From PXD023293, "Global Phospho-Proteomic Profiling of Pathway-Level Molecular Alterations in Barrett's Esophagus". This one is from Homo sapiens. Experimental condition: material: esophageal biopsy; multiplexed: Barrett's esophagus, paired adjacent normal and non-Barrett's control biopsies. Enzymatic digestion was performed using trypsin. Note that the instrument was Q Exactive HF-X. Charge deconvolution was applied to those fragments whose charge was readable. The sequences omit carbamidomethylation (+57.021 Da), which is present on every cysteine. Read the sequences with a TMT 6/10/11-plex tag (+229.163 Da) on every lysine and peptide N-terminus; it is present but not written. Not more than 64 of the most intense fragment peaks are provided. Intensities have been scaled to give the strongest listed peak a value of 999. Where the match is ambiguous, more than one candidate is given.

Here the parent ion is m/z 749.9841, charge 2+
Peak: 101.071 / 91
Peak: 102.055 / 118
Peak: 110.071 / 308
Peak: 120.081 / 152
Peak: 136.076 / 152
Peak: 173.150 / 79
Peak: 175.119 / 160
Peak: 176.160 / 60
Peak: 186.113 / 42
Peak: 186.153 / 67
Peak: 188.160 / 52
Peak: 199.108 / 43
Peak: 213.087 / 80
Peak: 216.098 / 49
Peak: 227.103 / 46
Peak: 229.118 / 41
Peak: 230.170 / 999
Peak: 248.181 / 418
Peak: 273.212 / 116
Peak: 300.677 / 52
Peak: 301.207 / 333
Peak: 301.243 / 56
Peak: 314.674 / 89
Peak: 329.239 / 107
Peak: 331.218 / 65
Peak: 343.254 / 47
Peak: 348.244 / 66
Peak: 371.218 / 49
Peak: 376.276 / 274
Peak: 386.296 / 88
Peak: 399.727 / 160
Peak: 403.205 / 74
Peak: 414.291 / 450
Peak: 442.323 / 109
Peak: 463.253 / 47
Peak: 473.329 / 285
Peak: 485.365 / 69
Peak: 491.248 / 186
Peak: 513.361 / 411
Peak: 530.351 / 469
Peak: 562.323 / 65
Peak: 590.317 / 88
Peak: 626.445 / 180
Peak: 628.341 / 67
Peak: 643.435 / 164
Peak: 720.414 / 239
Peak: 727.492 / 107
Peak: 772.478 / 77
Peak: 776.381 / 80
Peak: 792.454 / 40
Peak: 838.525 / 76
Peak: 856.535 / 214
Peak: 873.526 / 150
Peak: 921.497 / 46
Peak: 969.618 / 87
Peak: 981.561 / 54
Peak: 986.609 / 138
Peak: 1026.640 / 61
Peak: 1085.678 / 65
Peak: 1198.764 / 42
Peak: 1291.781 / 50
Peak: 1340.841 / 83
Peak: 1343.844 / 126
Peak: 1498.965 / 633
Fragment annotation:
m/z 376.276: y1 +K
m/z 473.329: y2 +P
m/z 530.351: y3 +G
m/z 643.435: y4 +I
m/z 772.478: y5 +E
m/z 873.526: y6 +T
m/z 986.609: y7 +L
m/z 1085.678: y8 +V
m/z 1198.764: y9 +L
m/z 301.207: b1 +A
m/z 414.291: b2 +L
m/z 513.361: b3 +V
m/z 626.445: b4 +L
m/z 727.492: b5 +T
m/z 856.535: b6 +E
m/z 969.618: b7 +I
m/z 1026.640: b8 +G
m/z 838.525: b6-H2O
m/z 273.212: a1
m/z 386.296: a2
m/z 485.365: a3
m/z 1498.965: prec
m/z 102.055: immonium E
m/z 230.170: intact tag
Proposed peptides:
1. ALVLTEIGPK, 99%
Formula: C64[13C]8H125N13[15N]2O18; Theoretical neutral mass: 1497.9536 Da; Mass error: +0.0 ppm; Explained intensity: 59%; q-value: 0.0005; Taxon: Homo sapiens; Observed mass: 1497.954 Da; Residues whose order the peaks leave open: none